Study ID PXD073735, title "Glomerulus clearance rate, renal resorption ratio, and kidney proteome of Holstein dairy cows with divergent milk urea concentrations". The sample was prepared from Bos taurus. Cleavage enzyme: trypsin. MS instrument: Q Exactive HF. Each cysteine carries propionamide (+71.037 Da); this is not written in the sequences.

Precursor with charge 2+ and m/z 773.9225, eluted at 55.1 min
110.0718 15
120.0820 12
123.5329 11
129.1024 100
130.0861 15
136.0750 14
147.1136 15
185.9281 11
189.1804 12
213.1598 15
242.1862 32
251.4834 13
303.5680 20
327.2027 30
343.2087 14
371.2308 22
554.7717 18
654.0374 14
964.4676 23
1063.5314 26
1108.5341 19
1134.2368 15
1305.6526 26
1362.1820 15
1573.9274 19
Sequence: LKEIVEESDIMLK - 90%
Modifications: none | Calculated monoisotopic mass: 1545.8324 Da | Mass error: -1.3 ppm
Marked peaks: 129.1024 is y1-18; 130.0861 is y1-17; 147.1136 is y1; 242.1862 is b2; 371.2308 is b3; 964.4676 is y8; 1063.5314 is y9; 1305.6526 is y11